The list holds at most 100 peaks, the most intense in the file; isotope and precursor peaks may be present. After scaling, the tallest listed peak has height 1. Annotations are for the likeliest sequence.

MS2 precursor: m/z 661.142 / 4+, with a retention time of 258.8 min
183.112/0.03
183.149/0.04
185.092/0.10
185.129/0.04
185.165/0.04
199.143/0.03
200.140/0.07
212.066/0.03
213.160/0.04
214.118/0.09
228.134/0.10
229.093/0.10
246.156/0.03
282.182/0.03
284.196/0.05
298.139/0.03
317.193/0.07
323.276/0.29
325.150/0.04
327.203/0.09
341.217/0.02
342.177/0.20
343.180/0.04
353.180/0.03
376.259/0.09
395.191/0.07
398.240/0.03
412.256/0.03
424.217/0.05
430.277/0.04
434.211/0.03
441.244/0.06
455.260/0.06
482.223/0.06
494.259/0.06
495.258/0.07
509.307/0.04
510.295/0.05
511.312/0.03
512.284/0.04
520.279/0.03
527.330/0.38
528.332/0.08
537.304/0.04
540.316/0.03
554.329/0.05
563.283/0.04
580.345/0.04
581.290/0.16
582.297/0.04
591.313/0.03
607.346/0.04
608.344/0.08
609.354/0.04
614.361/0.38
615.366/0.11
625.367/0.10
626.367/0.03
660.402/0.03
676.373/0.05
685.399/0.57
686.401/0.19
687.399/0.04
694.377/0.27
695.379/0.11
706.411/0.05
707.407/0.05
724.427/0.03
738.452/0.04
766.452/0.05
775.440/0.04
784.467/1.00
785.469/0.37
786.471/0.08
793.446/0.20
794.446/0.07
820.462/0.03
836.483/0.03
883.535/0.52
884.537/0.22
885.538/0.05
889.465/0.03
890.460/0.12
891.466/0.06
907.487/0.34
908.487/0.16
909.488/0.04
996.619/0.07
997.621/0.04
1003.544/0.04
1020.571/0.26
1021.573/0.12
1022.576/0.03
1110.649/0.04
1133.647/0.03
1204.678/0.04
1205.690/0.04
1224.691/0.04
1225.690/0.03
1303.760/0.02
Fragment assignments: 246.156 -> y2, 317.193 -> y3, 430.277 -> y4, 527.330 -> y5, 614.361 -> y6, 685.399 -> y7, 784.467 -> y8, 883.535 -> y9, 996.619 -> y10, 185.092 -> b2, 353.180 -> b4, 482.223 -> b5, 581.290 -> b6, 694.377 -> b7, 793.446 -> b8, 907.487 -> b9, 1020.571 -> b10, 1133.647 -> b11, 1303.760 -> b13, 766.452 -> y8-H2O, 563.283 -> b6-H2O, 676.373 -> b7-H2O, 775.440 -> b8-H2O, 890.460 -> b9-NH3, 1003.544 -> b10-NH3, 185.129 -> int. IA, 185.165 -> int. VL-CO, 199.143 -> int. VV, 200.140 -> int. NI-CO, 213.160 -> int. VL, 214.118 -> int. VN, 228.134 -> int. NI, 229.093 -> int. NN, 282.182 -> int. PIA, 284.196 -> int. IAV, 298.139 -> int. PAE, 327.203 -> int. LVN, 341.217 -> int. NII, 342.177 -> int. LNN, 395.191 -> int. PPAE, 398.240 -> int. AVLN, 412.256 -> int. NIIA, 441.244 -> int. VLNN, 455.260 -> int. LNNL, 494.259 -> int. PPAEV, 510.295 -> int. PAEVL, 607.346 -> int. PPAEVL, 343.180 -> int. LNN 13C, 528.332 -> y5 13C, 582.297 -> b6 13C, 608.344 -> int. PPAEVL 13C, 615.366 -> y6 13C, 686.401 -> y7 13C, 687.399 -> y7 13C2, 695.379 -> b7 13C, 785.469 -> y8 13C, 786.471 -> y8 13C2, 794.446 -> b8 13C, 884.537 -> y9 13C, 885.538 -> y9 13C2, 891.466 -> b9-NH3 13C, 908.487 -> b9 13C, 909.488 -> b9 13C2, 997.621 -> y10 13C, 1021.573 -> b10 13C, 1022.576 -> b10 13C2
Putative peptide: SPPAEVLVNIIAVLNNLVVASPIAAR as its M+1 isotope - 90%
Modifications: none
Calculated mass: 2639.5374 Da
Intensity explained: 83%
Bond coverage: 19 of 25
Source protein: Plakophilin-3 (PKP3, Q9Y446)
Residues: 712-737
Observed mass: 2640.539 Da (M+1 peak)
Order taken from the database: S1-P2, P3-A4, A12-V13, L14-N16, A25-R26

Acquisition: This one is from Homo sapiens. Proteolysis was carried out with trypsin. Which fragmentation method? HCD.